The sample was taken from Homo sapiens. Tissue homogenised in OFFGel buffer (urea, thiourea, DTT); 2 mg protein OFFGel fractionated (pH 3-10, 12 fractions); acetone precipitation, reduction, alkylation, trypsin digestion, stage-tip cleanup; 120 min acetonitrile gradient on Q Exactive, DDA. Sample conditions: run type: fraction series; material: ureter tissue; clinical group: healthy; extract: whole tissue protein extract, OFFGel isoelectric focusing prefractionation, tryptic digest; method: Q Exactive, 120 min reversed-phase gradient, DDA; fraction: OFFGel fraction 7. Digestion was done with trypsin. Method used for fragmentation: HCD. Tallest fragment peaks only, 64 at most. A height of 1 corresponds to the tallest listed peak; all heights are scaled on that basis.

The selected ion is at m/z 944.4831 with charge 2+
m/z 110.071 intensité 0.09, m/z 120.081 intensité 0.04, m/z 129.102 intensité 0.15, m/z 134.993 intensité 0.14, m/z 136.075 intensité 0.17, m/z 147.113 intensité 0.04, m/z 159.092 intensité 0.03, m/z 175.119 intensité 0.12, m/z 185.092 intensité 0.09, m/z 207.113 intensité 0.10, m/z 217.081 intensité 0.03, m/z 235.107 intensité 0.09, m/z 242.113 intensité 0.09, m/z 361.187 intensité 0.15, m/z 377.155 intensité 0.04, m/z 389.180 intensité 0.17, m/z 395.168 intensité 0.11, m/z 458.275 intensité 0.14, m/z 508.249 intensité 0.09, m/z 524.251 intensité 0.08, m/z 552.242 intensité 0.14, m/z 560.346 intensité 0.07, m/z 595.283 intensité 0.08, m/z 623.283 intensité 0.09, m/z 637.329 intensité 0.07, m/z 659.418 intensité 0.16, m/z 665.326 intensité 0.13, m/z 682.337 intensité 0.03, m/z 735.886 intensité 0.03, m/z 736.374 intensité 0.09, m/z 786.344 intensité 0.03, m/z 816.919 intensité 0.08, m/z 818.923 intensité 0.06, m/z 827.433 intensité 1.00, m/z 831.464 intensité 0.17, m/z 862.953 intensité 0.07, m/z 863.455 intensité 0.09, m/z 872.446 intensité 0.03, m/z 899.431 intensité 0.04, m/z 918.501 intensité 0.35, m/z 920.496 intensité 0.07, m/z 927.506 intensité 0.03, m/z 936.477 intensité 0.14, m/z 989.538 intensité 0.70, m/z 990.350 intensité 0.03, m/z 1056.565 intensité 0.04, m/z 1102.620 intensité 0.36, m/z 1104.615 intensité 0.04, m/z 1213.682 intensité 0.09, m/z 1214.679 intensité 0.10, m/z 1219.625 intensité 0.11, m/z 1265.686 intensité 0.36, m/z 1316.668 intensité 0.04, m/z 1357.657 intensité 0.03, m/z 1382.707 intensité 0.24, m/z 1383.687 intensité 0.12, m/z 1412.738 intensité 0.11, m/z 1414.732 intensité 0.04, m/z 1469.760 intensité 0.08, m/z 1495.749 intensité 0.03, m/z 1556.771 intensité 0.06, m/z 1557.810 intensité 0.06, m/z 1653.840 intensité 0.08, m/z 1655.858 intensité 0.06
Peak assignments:
m/z 175.12: y1 +R
m/z 560.35: y5
m/z 659.42: y6 +V
m/z 831.46: y8 +GD
m/z 918.50: y9 +S
m/z 989.54: y10 +A
m/z 1102.62: y11 +I
m/z 1265.69: y12 +Y
m/z 1412.74: y13 +F
m/z 1469.76: y14 +G
m/z 1653.84: y16 +PS
m/z 827.43: y16^2
m/z 862.95: y17^2 +A
m/z 235.11: b2 +YA
m/z 623.28: b6
m/z 786.34: b7 +Y
m/z 899.43: b8 +I
m/z 818.92: y16-17^2
m/z 207.11: a2
m/z 595.28: a6
m/z 185.09: int. PS
m/z 242.11: int. PSG
m/z 389.18: int. PSGF
m/z 552.24: int. PSGFY
m/z 665.33: int. PSGFYI
m/z 120.08: immonium F
m/z 136.08: immonium Y
m/z 863.46: y17^2 iso1
Peptide candidates:
#1 YAPSGFYIASGDVSGKLR - 99%
Precursor error: -0.5 ppm
Matched intensity: 65%
Cleavages seen: 12 of 17
Protein: WD repeat-containing protein 1 (WDR1, O75083)
Taxon: Homo sapiens
Residues the ladder does not order: P3-S4, G11-D12, S14-L17